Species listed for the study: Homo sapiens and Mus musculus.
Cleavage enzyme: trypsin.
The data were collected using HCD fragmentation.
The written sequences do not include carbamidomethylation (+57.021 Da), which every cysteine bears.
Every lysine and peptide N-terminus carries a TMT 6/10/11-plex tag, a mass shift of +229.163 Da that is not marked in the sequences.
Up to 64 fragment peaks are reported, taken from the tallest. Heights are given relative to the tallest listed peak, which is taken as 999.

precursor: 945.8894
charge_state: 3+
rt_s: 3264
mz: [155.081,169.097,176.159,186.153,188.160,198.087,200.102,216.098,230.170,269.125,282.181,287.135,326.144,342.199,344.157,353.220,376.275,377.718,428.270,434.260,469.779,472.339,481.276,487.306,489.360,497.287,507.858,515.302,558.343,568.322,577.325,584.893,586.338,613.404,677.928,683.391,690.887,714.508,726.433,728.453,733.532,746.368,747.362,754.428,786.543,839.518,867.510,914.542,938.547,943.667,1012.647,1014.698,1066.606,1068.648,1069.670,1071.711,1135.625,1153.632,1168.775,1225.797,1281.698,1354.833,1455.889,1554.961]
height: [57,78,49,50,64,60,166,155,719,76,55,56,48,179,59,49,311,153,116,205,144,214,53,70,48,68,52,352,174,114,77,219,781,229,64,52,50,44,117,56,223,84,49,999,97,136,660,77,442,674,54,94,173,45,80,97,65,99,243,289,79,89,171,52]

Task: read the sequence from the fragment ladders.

The precursor ion (m/z 945.8894, charge 3+) has a neutral mass of 2834.646 Da.

Starting from water plus a proton (19.018), the y series reads from the C-terminus:
y1 376.275: +357.257 = K(+229.16)
y2 733.532: +357.257 = K(+229.16)
y4 943.667: +210.135 = perhaps L/I + P (order unknown)
y5 1014.698: +71.031 = A
y7 1168.775: +154.077 = perhaps G + P (order unknown)
y8 1225.797: +57.022 = G
y9 1354.833: +129.036 = E
y10 1455.889: +101.056 = T
y11 1554.961: +99.072 = V
Taking the last y ion from MH+ leaves 1280.69 = an open gap

The b ladder begins at 1.007 (a proton) and is read from the N-terminus:
b2 428.270: +427.263 = perhaps P + T, after taking off the terminal +229.16 (order unknown)
b3 515.302: +87.032 = S
b4 586.338: +71.036 = A
b5 683.391: +97.053 = P
b6 754.428: +71.037 = A
b7 867.510: +113.082 = L/I
b8 938.547: +71.037 = A
b9 1066.606: +128.059 = Q
b10 1153.632: +87.026 = S
b11 1281.698: +128.066 = Q

Sequence with mass gaps: [427.263]SAPALAQSQVTEG[154.077]A[210.135]KK. Leu and Ile weigh the same, so both are written L.

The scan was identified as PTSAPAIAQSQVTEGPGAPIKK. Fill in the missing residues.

427.263: [TMT6plex]-PT, 427.263 by calculation
154.077: PG, 154.074 by calculation
210.135: PI, 210.137 by calculation
The whole peptide comes to 2834.647 Da, against 2834.646 measured.

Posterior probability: 99%
Peak labels: 155.081 [int GP]; 169.097 [int AP]; 198.087 [int QS-H2O]; 200.102 [int AQ]; 216.098 [int QS]; 230.170 [whole tag]; 269.125 [int AQS-H2O]; 282.181 [int PAI]; 287.135 [int AQS]; 326.144 [int QSQ-H2O]; 344.157 [int QSQ]; 353.220 [int APAI]; 376.275 [y1]; 428.270 [b2]; 472.339 [y4 2+]; 481.276 [int PAIAQ]; 487.306 [a3]; 497.287 [b3-H2O]; 507.858 [y5 2+]; 515.302 [b3]; 558.343 [a4]; 568.322 [b4-H2O]; 584.893 [y7 2+]; 586.338 [b4]; 613.404 [y8 2+]; 677.928 [y9 2+]; 683.391 [b5]; 726.433 [a6]; 728.453 [y10 2+]; 733.532 [y2]; 754.428 [b6]; 839.518 [a7]; 867.510 [b7]; 938.547 [b8]; 943.667 [y4]; 1014.698 [y5]; 1066.606 [b9]; 1135.625 [b10-H2O]; 1153.632 [b10]; 1168.775 [y7]; 1225.797 [y8]; 1281.698 [b11]; 1354.833 [y9]; 1455.889 [y10]; 1554.961 [y11]